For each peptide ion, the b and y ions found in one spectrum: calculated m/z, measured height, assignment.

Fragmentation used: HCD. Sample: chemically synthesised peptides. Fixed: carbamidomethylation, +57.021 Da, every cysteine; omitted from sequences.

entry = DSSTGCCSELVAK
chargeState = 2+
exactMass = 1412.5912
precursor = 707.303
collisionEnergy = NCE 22
# Product m/z	rel. int.	assignment
147.1128	0.167	y1
203.0663	0.133	b2
218.1499	0.700	y2
290.0983	0.067	b3
317.2183	0.267	y3
391.1460	0.100	b4
430.3024	0.133	y4
448.1674	0.067	b5
483.7228	0.067	y8²⁺
512.2335	0.100	y9²⁺
559.3450	0.067	y5
562.7574	0.600	y10²⁺
606.2734	0.967	y11²⁺
608.1981	0.067	b6
646.3770	0.167	y6
649.7894	0.100	y12²⁺
768.2287	0.033	b7
806.4077	0.333	y7
966.4383	0.367	y8
984.3033	0.067	b9
1023.4598	1.000	y9
1097.3875	0.133	b10
1124.5074	0.333	y10
1196.4558	0.333	b11
1211.5394	0.133	y11
1267.4929	0.100	b12

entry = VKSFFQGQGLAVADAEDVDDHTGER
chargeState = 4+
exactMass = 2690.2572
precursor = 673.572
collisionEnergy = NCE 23
# Product m/z	rel. int.	assignment
175.1190	0.021	y1
228.1707	0.042	b2
361.1830	0.031	y3
461.7427	0.021	b8²⁺
462.2307	0.031	y4
464.7096	0.021	y8²⁺
477.1991	0.021	y13³⁺
490.2534	0.031	b9²⁺
510.2219	0.052	y14³⁺
522.2231	0.042	y9²⁺
533.9009	0.021	y15³⁺
546.7955	0.073	b10²⁺
582.3140	0.115	b11²⁺
586.7444	0.083	y10²⁺
599.2896	0.031	y5
609.3395	0.052	b5
622.2629	0.177	y11²⁺
631.8482	0.052	b12²⁺
667.3668	0.042	b13²⁺
679.7764	0.531	y12²⁺
714.3165	0.031	y6
715.2949	1.000	y13²⁺
724.8802	0.021	b14²⁺
737.3981	0.042	b6
744.0051	0.021	y21³⁺
764.8292	0.490	y14²⁺
794.4196	0.021	b7
800.3477	0.500	y15²⁺
829.3435	0.062	y7
856.8897	0.042	y16²⁺
885.4005	0.125	y17²⁺
922.4781	0.042	b8
928.4119	0.031	y8
977.9405	0.031	y19²⁺
979.4996	0.073	b9
1043.4388	0.031	y9
1092.5836	0.052	b10
1163.6207	0.083	b11
1172.4814	0.021	y10

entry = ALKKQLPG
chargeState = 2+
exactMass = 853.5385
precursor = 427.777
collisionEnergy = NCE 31
# Product m/z	rel. int.	assignment
173.0921	1.000	y2
185.1284	0.060	b2
286.1761	0.050	y3
313.2234	0.020	b3
335.7159	0.070	y6²⁺
392.2580	0.070	y7²⁺
441.3184	0.030	b4
542.3297	0.070	y5
569.3770	0.090	b5
670.4246	0.160	y6
682.4610	0.170	b6

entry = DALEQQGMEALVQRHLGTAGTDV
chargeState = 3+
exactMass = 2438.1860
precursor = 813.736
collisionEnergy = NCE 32
# Product m/z	rel. int.	assignment
118.0863	0.150	y1
187.0713	1.000	b2
233.1132	0.230	y2
300.1554	0.680	b3
334.1609	0.030	y3
391.1823	0.050	y4
429.1980	0.250	b4
462.2195	0.080	y5
557.2566	0.030	b5
563.2672	0.040	y6
620.2886	0.110	y7
627.3335	0.040	y12²⁺
683.8755	0.040	y13²⁺
719.3940	0.070	y14²⁺
733.3727	0.070	y8
742.3366	0.020	b7
783.9153	0.070	y15²⁺
849.4356	0.060	y16²⁺
870.4316	0.090	y9
877.9464	0.460	y17²⁺
938.9703	0.130	b17²⁺
941.9756	0.280	y18²⁺
989.4942	0.060	b18²⁺
1006.0049	0.240	y19²⁺
1026.5327	0.080	y10
1053.5234	0.120	b20²⁺
1070.5262	0.310	y20²⁺
1127.0682	0.080	y21²⁺
1154.5913	0.110	y11
1161.5608	0.020	b22²⁺
1253.6597	0.090	y12
1366.7438	0.030	y13
1437.7809	0.020	y14

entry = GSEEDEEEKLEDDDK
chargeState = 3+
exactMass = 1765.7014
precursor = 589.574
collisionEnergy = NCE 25
# Product m/z	rel. int.	assignment
145.0608	0.220	b2
147.1128	0.020	y1
189.0870	0.030	y3²⁺
262.1397	0.140	y2
274.1034	0.040	b3
367.6638	0.010	y6²⁺
377.1667	0.050	y3
403.1460	0.040	b4
431.7113	0.040	y7²⁺
492.1936	0.060	y4
496.2326	0.060	y8²⁺
518.1729	0.010	b5
560.7538	0.080	y9²⁺
621.2362	0.100	y5
625.2751	0.130	y10²⁺
682.7886	0.500	y11²⁺
734.3203	0.070	y6
747.3099	0.860	y12²⁺
811.8312	1.000	y13²⁺
855.3472	0.010	y14²⁺
862.4153	0.020	y7
991.4578	0.010	y8

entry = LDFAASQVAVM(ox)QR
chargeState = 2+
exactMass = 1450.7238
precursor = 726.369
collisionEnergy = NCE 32
# Product m/z	rel. int.	assignment
175.1190	0.100	y1
229.1183	0.360	b2
303.1775	0.130	y2
376.1867	0.550	b3
447.2238	0.220	b4
450.2129	0.400	y3
518.2609	0.130	b5
549.2814	0.330	y4
605.2930	0.050	b6
620.3185	0.920	y5
719.3868	0.630	y6
733.3515	0.070	b7
832.4199	0.050	b8
847.4454	0.430	y7
903.4570	0.020	b9
934.4775	1.000	y8
1005.5146	0.690	y9
1076.5518	0.270	y10
1223.6201	0.050	y11

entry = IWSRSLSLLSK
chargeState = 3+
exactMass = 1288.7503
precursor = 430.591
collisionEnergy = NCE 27
# Product m/z	rel. int.	assignment
147.1128	0.040	y1
234.1448	0.090	y2
300.1707	0.030	b2
347.2289	0.030	y3
495.8008	0.510	y9²⁺
547.3450	0.020	y5
588.8404	1.000	y10²⁺
630.3358	0.010	b5
830.4519	0.060	b7
943.5359	0.070	b8

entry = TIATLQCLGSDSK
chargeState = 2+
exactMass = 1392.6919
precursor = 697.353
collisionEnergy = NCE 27
# Product m/z	rel. int.	assignment
147.1128	0.040	y1
215.1390	0.610	b2
234.1448	0.110	y2
286.1761	0.210	b3
349.1718	0.040	y3
387.2238	0.130	b4
436.2038	0.070	y4
447.7029	0.030	y8²⁺
493.2253	0.250	y5
500.3079	0.030	b5
504.2449	0.080	y9²⁺
554.7688	0.040	y10²⁺
590.2874	0.180	y11²⁺
606.3093	0.120	y6
628.3665	0.010	b6
646.8294	0.030	y12²⁺
766.3400	0.350	y7
788.3971	0.030	b7
894.3986	0.400	y8
901.4811	0.020	b8
1007.4826	0.310	y9
1108.5303	0.440	y10
1179.5674	1.000	y11

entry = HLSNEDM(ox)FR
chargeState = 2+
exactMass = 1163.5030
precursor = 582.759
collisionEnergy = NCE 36
# Product m/z	rel. int.	assignment
175.1190	0.139	y1
251.1503	1.000	b2
322.1874	0.056	y2
338.1823	0.028	b3
469.2228	0.097	y3
581.2678	0.028	b5
584.2497	0.042	y4
696.2947	0.056	b6
713.2923	0.028	y5
827.3352	0.042	y6
914.3672	0.417	y7
1027.4513	0.167	y8

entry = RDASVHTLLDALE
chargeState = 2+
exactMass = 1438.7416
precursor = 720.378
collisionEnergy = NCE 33
# Product m/z	rel. int.	assignment
148.0604	0.160	y1
261.1445	0.110	y2
333.6695	0.110	b6²⁺
384.1934	0.390	b7²⁺
440.7354	0.240	b8²⁺
497.2774	0.120	b9²⁺
529.2729	0.060	b5
554.7909	1.000	b10²⁺
590.3094	0.530	b11²⁺
646.8515	0.050	b12²⁺
666.3318	0.110	b6
767.3795	0.040	b7
880.4636	0.040	b8
993.5476	0.040	b9
1108.5746	0.060	b10
1179.6117	0.060	b11

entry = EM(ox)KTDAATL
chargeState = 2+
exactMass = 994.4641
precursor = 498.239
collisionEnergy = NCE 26
# Product m/z	rel. int.	assignment
132.1019	0.540	y1
233.1496	1.000	y2
277.0853	0.050	b2
304.1867	0.030	y3
382.1682	0.080	b7²⁺
405.1802	0.010	b3
432.6920	0.190	b8²⁺
506.2279	0.020	b4
621.2549	0.030	b5
692.2920	0.060	b6
719.3934	0.100	y7
763.3291	0.270	b7
864.3768	0.140	b8

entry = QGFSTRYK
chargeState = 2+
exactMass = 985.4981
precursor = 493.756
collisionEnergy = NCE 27
# Product m/z	rel. int.	assignment
147.1128	0.330	y1
186.0873	0.230	b2
310.1761	0.230	y2
327.6821	0.230	y5²⁺
333.1557	0.290	b3
401.2163	0.440	y6²⁺
420.7036	0.850	b7²⁺
429.7271	0.300	y7²⁺
466.2773	0.190	y3
567.3250	0.360	y4
654.3569	1.000	y5
801.4254	0.860	y6
840.3999	0.170	b7
858.4468	0.570	y7

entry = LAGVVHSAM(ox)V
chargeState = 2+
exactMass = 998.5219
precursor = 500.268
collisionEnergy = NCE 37
# Product m/z	rel. int.	assignment
118.0863	0.190	y1
185.1284	1.000	b2
242.1499	0.440	b3
265.1216	0.240	y2
336.1588	0.060	y3
341.2183	0.070	b4
423.1908	0.070	y4
440.2867	0.020	b5
560.2497	0.740	y5
659.3181	0.230	y6
664.3777	0.050	b7
735.4148	0.120	b8
758.3865	0.030	y7
815.4080	0.410	y8
882.4502	0.030	b9
886.4451	0.300	y9

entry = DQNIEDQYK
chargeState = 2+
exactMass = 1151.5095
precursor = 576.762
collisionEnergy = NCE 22
# Product m/z	rel. int.	assignment
147.1128	0.080	y1
244.0928	0.700	b2
310.1761	0.100	y2
358.1357	0.340	b3
438.2347	0.060	y3
455.2193	0.020	y7²⁺
471.2198	0.230	b4
519.2485	0.050	y8²⁺
553.2617	0.220	y4
600.2624	0.050	b5
682.3043	0.860	y5
715.2893	0.020	b6
795.3883	0.360	y6
843.3479	0.020	b7
909.4312	1.000	y7
1006.4113	0.030	b8